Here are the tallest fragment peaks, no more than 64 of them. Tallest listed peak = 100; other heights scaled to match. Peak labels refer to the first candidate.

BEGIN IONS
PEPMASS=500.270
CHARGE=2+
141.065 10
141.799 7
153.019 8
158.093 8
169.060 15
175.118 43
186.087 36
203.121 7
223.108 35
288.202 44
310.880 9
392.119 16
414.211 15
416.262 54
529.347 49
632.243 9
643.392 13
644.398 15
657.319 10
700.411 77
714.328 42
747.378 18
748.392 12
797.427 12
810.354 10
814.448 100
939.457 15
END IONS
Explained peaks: {"175.12": "y1", "288.20": "y2", "416.26": "y3", "529.35": "y4", "643.39": "y5", "700.41": "y6", "814.45": "y7", "186.09": "b2", "797.43": "y7-NH3", "169.06": "b2-NH3", "158.09": "a2"}
Shortlist: {"ANNGNLQLR": "near certain"}
Monoisotopic mass: 998.5257 Da
Matched intensity: 66%
Backbone bonds with an ion: 7 of 8
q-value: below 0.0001
Protein match: Lupus La protein (SSB, P05455)
Observed mass: 998.525 Da
Residues the ladder does not order: A1-N2

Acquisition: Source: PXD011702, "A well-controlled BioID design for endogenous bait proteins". Origin (species): Homo sapiens. Experimental condition: strain: HCT116; material: cells; treatment: doxorubicin and biotin; dose: doxorubicin 1 µM; biotin 50 µM; time: 24 h; medium: McCoy's 5A with dialyzed FBS; extract: streptavidin enrichment of biotinylated proteins. Proteolysis: trypsin. Spectra were acquired on Q Exactive. Where isotope peaks gave a fragment's charge, it was converted to its singly charged m/z.